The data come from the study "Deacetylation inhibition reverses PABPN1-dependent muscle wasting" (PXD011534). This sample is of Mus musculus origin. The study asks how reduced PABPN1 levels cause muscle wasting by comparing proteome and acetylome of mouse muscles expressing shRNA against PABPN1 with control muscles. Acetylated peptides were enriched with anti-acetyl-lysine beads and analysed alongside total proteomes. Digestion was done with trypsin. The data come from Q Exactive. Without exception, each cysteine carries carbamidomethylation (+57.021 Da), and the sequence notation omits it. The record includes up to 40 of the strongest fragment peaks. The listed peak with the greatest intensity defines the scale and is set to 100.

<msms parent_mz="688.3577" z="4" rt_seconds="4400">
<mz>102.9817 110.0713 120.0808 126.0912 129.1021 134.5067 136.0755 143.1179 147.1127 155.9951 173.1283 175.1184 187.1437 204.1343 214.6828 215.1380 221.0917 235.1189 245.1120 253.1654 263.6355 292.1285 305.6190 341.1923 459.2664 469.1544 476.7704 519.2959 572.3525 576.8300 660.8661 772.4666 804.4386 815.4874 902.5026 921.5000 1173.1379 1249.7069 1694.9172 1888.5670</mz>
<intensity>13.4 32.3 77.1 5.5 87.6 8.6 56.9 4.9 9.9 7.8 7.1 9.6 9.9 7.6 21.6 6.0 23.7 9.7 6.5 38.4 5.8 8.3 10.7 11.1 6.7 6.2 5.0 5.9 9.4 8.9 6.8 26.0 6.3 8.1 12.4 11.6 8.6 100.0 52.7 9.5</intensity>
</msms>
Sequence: YGAAFTQK(ac)FSSSIAPHITTFLVHGK
How sure: good
Could also be: none found
Modified residues: acetylation on K8
Molecular formula: C129H192N32O35
Calculated monoisotopic mass: 2749.4228 Da
Protein: Phosphorylase b kinase regulatory subunit (Phkb, A0AAQ4VMQ4)
Species: Mus musculus
Precursor neutral mass: 2749.402 Da
Marked peaks: y1 147.11; y2 204.13; y3 341.19; y8 902.50; y10²⁺ 576.83; y11 1249.71; y12²⁺ 660.87; y15²⁺ 804.44; y16 1694.92; y17²⁺ 921.50; b2 221.09; b3 292.13; y1-H2O 129.10; internal-IT-CO 187.14; internal-IT 215.14; internal-PH 235.12; Imm-H 110.07; Imm-F 120.08; Imm-K(ac)-NH3 126.09; Imm-Y 136.08; Imm-K(ac) 143.12